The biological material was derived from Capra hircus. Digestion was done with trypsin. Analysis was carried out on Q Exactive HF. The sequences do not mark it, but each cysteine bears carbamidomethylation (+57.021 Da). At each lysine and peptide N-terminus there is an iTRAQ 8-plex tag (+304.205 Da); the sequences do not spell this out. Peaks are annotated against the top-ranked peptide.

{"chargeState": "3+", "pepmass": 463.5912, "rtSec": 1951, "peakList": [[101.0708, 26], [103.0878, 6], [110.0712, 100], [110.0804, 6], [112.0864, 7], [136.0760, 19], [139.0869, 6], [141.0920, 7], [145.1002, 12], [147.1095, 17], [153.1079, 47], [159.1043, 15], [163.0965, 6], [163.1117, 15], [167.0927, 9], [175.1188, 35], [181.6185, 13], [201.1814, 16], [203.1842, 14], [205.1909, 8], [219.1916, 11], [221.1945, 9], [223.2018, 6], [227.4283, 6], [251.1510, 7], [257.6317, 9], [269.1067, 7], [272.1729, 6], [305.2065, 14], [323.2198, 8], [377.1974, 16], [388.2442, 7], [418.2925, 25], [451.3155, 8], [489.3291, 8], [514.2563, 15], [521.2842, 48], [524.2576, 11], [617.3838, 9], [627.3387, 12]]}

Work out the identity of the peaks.
175.12 y1 | 377.20 y3 | 514.26 y4 | 257.63 y4^2 | 627.34 y5 | 521.28 b2 | 101.07 imm Q | 110.07 imm H | 112.09 imm R-17

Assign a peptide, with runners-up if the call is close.
1) TDLQLHMAR - 99%

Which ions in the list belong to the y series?
y1, y3, y4 and y5.